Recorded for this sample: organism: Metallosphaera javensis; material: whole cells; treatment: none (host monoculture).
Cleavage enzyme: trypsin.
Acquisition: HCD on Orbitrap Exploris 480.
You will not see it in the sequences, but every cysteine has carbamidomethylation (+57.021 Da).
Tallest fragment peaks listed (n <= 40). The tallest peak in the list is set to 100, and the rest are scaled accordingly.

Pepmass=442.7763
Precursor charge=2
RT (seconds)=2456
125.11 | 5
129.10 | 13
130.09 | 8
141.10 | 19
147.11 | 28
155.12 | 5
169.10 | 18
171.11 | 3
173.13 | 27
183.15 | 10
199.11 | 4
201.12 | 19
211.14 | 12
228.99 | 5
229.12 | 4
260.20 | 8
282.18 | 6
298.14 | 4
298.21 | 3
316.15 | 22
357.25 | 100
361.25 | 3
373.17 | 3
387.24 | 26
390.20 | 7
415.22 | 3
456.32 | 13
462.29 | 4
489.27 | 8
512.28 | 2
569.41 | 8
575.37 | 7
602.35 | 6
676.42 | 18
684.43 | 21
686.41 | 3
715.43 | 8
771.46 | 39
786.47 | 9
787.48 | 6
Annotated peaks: 147.11 (y1+); 260.20 (y2+); 357.25 (y3+); 456.32 (y4+); 569.41 (y5+); 684.43 (y6+); 771.46 (y7+); 201.12 (b2+); 316.15 (b3+); 129.10 (y1-H2O+); 130.09 (y1-NH3+); 298.14 (b3-H2O+); 173.13 (a2+); 183.15 (internal PL-CO); 211.14 (internal PL); 229.12 (internal DI); 415.22 (internal SDIV)
Proposed peptides: {"LSDIVPLK": "confident"}
Mass error: +0.2 ppm | Backbone bonds with an ion: 7 of 7 | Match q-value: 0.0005 | Residues the ladder does not order: none